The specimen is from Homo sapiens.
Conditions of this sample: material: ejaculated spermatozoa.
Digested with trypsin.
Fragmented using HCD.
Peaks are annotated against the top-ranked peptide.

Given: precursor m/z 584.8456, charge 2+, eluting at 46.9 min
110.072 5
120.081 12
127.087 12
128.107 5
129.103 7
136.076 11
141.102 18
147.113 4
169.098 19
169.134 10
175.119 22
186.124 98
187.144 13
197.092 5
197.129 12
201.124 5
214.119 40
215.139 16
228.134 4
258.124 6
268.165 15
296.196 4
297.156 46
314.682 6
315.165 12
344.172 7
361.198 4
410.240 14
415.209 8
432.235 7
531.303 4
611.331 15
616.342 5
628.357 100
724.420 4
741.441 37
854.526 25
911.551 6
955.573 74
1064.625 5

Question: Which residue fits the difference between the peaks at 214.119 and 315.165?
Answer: Difference 101.046, in line with threonine (T) (residue mass 101.048).

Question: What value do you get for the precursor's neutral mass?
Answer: 1167.677 Da; that is (m/z − 1.00728) times 2.

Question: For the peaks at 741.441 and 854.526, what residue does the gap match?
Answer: Measured gap 113.085 versus residue mass 113.084: a match to leucine or isoleucine (L/I).

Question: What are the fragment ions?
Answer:
ion	m/z
int PV-CO	169.134
y1	175.119
a2	186.124
int TL-CO	187.144
b2-NH3	197.092
int PV	197.129
int VT	201.124
b2	214.119
int TL	215.139
int AW	258.124
int PVA	268.165
b3-H2O	297.156
y5 2+	314.682
b3	315.165
y2-NH3	344.172
y2	361.198
b4-H2O	410.240
y3-NH3	415.209
y3	432.235
y4	531.303
y5-NH3	611.331
y5	628.357
y6-NH3	724.420
y6	741.441
y7	854.526
y8	955.573

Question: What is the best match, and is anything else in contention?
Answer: NVTLLPVAWR (almost certain)

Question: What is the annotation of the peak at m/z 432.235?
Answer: The m/z 432.235 peak is y3, meaning the last 3 residues (AWR), charge 1+.

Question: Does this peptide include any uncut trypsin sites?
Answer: It has none.

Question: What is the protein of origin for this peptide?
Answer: Hydrocephalus-inducing protein homolog (HYDIN, Q4G0P3), residues 2960 to 2969.

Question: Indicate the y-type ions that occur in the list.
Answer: y1, y2, y3, y4, y5, y6, y7 and y8.